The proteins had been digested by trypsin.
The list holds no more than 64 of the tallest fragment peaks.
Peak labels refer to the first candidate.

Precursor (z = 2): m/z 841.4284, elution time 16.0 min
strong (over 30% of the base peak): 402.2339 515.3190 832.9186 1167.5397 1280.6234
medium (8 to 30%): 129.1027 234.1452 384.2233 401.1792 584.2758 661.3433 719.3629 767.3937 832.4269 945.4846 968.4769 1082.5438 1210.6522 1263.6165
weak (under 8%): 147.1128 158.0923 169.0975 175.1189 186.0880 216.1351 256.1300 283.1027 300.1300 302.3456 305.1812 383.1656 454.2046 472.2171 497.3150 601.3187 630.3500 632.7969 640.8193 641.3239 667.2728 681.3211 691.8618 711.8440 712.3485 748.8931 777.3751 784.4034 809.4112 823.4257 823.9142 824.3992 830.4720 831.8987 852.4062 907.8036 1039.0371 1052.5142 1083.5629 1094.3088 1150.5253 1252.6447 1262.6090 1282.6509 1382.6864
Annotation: 147.1128 y1, 234.1452 y2, 305.1812 y3, 402.2339 y4, 515.3190 y5, 630.3500 y6, 830.4720 y8, 945.4846 y9, 1082.5438 y10, 1210.6522 y11, 691.8618 y13^2, 748.8931 y14^2, 784.4034 y15^2, 186.0880 b2, 300.1300 b3, 401.1792 b4, 472.2171 b5, 852.4062 b8, 1052.5142 b10, 1167.5397 b11, 584.2758 b11^2, 1280.6234 b12, 640.8193 b12^2, 129.1027 y1-H2O, 216.1351 y2-H2O, 384.2233 y4-H2O, 497.3150 y5-H2O, 283.1027 b3-NH3, 383.1656 b4-H2O, 454.2046 b5-H2O, 719.3629 b7-H2O, 1150.5253 b11-NH3, 1262.6090 b12-H2O, 1263.6165 b12-NH3, 158.0923 a2, 824.3992 a8, 832.4269 p-H2O^2, 832.9186 p-NH3^2, 169.0975 internal-PA, 256.1300 internal-PAS
Leading candidate: NANTAKHDTVDIPASK
ID confidence: 99%
Modified residues: none
Precursor error: -0.5 ppm
Explained intensity: 77%
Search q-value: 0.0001
Order not fixed by the main ion series: T9-V10